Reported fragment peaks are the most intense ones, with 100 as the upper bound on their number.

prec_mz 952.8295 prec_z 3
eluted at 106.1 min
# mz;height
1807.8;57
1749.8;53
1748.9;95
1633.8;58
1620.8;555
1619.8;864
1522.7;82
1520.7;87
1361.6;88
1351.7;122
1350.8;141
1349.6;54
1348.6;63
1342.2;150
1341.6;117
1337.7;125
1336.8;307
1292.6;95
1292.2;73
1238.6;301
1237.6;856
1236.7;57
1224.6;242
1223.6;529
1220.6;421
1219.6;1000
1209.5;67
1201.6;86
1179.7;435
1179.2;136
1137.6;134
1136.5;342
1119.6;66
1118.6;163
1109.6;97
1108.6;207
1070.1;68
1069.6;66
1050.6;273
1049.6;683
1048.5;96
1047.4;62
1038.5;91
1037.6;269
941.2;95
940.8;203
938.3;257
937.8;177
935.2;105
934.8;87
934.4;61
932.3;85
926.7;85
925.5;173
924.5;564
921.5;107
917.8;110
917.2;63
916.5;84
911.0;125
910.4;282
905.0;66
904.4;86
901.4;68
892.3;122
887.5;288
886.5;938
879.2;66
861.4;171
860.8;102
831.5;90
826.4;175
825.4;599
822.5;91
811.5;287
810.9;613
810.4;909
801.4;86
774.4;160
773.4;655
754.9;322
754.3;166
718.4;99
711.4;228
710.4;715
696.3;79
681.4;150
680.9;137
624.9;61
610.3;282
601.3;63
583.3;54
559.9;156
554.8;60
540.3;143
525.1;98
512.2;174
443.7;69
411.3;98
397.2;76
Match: [+304.2071]-ASFYLYSTPGEIDALVDGLEHVR
Chance of being right: 99%
Elemental formula: C124[13C]7H199N29[15N]2O40
Error: +0.0 ppm
Intensity explained: 69%
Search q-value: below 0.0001
Source protein: cysteine desulfurase (KY5_1842c, A0A291Q4Z5)
Position in protein: 392-414
Protein's organism: Streptomyces formicae
Fragment annotation:
- 411.3: y3
- 443.7: b5²⁺
- 540.3: y4
- 554.8: y10²⁺
- 610.3: b3
- 696.3: b10²⁺
- 710.4: y6
- 711.4: y6 13C
- 773.4: b4
- 774.4: b4 13C
- 801.4: y15-H2O²⁺
- 810.4: y15²⁺
- 825.4: y7
- 826.4: y7 13C
- 861.4: y16²⁺
- 886.5: b5
- 887.5: b5 13C
- 901.4: b14-H2O²⁺
- 904.4: y17²⁺
- 910.4: b14²⁺
- 924.5: y8
- 925.5: y8 13C
- 1037.6: y9
- 1038.5: y9 13C
- 1049.6: b6
- 1050.6: b6 13C
- 1108.6: y10
- 1109.6: y10 13C
- 1118.6: b7-H2O
- 1119.6: b7-H2O 13C
- 1136.5: b7
- 1137.6: b7 13C
- 1219.6: b8-H2O
- 1220.6: b8-H2O 13C
- 1223.6: y11 or b20²⁺
- 1237.6: b8
- 1238.6: b8 13C
- 1292.6: b21²⁺
- 1336.8: y12
- 1337.7: y12 13C
- 1341.6: b22²⁺
- 1520.7: b11
- 1522.7: y14
- 1619.8: y15
- 1620.8: y15 13C
- 1633.8: b12
- 1748.9: b13
- 1749.8: b13 13C
- 1807.8: y17

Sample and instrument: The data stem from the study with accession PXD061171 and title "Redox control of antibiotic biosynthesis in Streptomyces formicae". Sample: Streptomyces formicae. Sample conditions: material: whole-cell biomass; medium: SFM agar; time: 5 days growth. The proteins underwent trypsin digestion. Peptides were fragmented with CID and the spectra were recorded on Orbitrap Eclipse. Fragments were measured at unit resolution, so match them within 0.5 m/z.